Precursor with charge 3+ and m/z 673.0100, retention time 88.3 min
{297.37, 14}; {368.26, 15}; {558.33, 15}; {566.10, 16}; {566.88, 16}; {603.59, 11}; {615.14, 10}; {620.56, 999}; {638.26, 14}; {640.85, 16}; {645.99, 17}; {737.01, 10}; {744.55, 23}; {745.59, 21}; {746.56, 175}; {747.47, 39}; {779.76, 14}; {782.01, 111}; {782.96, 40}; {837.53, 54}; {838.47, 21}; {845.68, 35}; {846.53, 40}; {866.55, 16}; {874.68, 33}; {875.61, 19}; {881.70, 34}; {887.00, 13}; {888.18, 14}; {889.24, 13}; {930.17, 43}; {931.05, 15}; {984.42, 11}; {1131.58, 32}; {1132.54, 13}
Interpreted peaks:
746.56	y14++
782.01	y15++
930.17	y18++
620.56	y18+++
1131.58	y10-H2O
1132.54	y10-H2O isotope
Candidate sequences:
1. SAPAQAPTSGADLSAHLWAR[+10.0083] | probable
Formula: C81[13C]6H135N23[15N]4O28
Explained intensity: 69%
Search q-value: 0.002
Source protein: Isoform 2 of 5'-nucleotidase domain-containing protein 2 (NT5DC2, Q9H857-2)
Organism: Homo sapiens
Observed mass: 2016.008 Da
Stretches of unproven order: S1-A2, P3-Q5, P7-R20

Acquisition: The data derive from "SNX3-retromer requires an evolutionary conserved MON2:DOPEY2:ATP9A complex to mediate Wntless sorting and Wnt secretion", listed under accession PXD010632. organism=Homo sapiens. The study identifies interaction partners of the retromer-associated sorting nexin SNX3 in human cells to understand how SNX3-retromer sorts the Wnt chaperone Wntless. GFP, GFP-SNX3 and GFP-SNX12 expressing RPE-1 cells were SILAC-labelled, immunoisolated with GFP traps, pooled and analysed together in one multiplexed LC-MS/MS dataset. Sample details: strain: RPE-1; material: cell lysate; extract: GFP nanotrap immunoprecipitation; silac channels: GFP (light), GFP-SNX3 (medium), GFP-SNX12 (heavy). Enzyme used for proteolysis: trypsin. Instrument: LTQ Orbitrap Velos, CID. Fragments were measured at unit resolution, so match them within 0.5 m/z.